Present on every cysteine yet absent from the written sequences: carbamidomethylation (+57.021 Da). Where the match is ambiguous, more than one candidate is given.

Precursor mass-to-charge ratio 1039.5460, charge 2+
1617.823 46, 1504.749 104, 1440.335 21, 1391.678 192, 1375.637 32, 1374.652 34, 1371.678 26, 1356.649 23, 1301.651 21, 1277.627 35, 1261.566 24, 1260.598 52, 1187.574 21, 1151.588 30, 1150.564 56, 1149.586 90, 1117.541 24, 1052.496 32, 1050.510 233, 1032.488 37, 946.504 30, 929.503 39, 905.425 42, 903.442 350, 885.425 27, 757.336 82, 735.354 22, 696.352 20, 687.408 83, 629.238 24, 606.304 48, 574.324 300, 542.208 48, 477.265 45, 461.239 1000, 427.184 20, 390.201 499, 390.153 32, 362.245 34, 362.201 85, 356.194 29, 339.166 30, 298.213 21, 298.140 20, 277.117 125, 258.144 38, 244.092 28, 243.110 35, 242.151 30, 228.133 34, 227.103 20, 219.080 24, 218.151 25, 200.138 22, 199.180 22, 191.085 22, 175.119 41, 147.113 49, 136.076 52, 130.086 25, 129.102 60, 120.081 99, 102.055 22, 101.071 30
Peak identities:
y1	147.11
y3	362.25
y4	477.27
y5	606.30
y6	735.35
y8	903.44
y9	1050.51
y10	1149.59
y11	1277.63
y12	1391.68
y12++	696.35
y13	1504.75
y14	1617.82
b2	277.12
b3	390.20
b4	461.24
b5	574.32
b6	687.41
b8	929.50
y1-H2O	129.10
y1-NH3	130.09
y8-H2O	885.43
y9-H2O	1032.49
y11-NH3	1260.60
y12-NH3	1374.65
a1	102.06
a3	362.20
IN-CO internal	200.14
IN internal	228.13
NQ internal	243.11
PAE internal	298.14
LAL internal	298.21
INQ internal	356.19
PAEE internal	427.18
PAEED internal	542.21
PAEEDS internal	629.24
Q immonium	101.07
F immonium	120.08
Ranking:
1. (+27.99)-TFLALINQVFPAEEDSKK: good, 90%
Modified residues: formylation on the N-terminus; Formula: C95H148N22O30; Calculated monoisotopic mass: 2077.0732 Da; Bond coverage: 14 of 17; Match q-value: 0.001; Protein match: Unconventional myosin-VI (MYO6, Q9UM54); Precursor neutral mass: 2077.077 Da; Residues whose order the peaks leave open: T1-F2, P11-A12, S16-K17

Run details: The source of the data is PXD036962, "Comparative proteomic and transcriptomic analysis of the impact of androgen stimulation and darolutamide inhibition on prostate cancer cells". Species sampled: Homo sapiens. The sample: strain: VCaP; material: prostate cancer cell line. Digestion enzyme: trypsin. Acquired on Q Exactive Plus with HCD.